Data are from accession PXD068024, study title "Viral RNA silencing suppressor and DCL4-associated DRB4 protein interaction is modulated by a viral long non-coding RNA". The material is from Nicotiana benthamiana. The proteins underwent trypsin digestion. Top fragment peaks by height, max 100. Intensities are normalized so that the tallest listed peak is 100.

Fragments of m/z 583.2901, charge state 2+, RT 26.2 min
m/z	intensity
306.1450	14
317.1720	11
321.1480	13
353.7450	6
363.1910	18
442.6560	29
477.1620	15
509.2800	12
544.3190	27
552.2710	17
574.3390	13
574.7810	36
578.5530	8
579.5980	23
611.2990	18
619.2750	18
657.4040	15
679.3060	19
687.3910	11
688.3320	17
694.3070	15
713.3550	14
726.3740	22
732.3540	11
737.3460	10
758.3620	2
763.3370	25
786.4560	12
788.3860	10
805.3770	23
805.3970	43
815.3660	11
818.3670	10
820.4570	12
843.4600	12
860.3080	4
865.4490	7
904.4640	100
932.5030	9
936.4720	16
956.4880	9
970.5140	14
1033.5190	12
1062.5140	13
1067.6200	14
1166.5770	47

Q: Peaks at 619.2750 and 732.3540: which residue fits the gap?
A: The residue matching the gap of 113.0790 is leucine or isoleucine (L/I), residue mass 113.0841.

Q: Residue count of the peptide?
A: It contains 10 residues.

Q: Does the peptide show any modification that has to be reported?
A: No modifications to list.

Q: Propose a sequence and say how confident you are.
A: NFVEELASEK - 99%

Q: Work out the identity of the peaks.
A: {"363.19": "y_3", "574.78": "prec-NH3++", "619.28": "b_5", "732.35": "b_6", "805.40": "y_7", "904.46": "y_8", "1033.52": "y_9-H2O"}

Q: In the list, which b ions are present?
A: b5 and b6.

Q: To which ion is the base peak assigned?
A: m/z 904.4640 is labelled y_8, which refers to the last 8 residues (VEELASEK), charge 1+.